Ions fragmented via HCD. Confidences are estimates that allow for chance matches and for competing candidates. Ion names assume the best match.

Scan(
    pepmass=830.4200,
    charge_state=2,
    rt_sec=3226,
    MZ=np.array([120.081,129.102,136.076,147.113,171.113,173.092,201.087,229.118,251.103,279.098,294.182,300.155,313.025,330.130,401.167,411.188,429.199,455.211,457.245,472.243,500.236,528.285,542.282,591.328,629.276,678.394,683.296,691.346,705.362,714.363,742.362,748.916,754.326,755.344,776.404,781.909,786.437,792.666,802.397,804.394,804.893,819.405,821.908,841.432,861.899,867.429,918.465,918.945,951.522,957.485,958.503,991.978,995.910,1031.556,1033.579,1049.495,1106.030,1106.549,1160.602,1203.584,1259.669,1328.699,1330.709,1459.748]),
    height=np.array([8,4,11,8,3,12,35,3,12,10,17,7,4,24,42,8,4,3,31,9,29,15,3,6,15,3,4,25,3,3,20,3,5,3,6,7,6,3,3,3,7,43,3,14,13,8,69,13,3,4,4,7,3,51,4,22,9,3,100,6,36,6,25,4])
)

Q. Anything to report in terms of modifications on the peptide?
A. No modifications to list.

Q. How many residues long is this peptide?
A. 14 residues long.

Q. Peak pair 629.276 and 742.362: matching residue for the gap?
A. The gap amounts to 113.086; the matching residue is leucine or isoleucine (L/I) at residue mass 113.084.

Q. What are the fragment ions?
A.
ion	m/z
y9	1160.602
y7	918.465
y8	1031.556
y6	819.405
b4	401.167
y10	1259.669
b2	201.087
y3	457.245
b5	500.236
y11	1330.709
y5	691.346
b3	330.130
b7	742.362
y2	294.182
y4	528.285
b6	629.276
b8	841.432
a2	173.092
imm. Y	136.076
a5	472.243
y1	147.113
imm. F	120.081
internal-EAV	300.155
b11	1203.584
y12	1459.748
internal-EEAV	429.199
y1-H2O	129.102
a7	714.363
precursor-NH3++	821.908
internal-VE	229.118
internal-AV	171.113

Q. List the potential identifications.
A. AEEAVELVQYAYFK
Confidence: almost certain, 99%
Lower-ranked matches: none

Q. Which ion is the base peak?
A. m/z 1160.602 = y9; the last 9 residues (ELVQYAYFK), charge 1+.

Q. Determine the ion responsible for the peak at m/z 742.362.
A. Assignment for m/z 742.362: b7, i.e. the first 7 residues (AEEAVEL), charge 1+.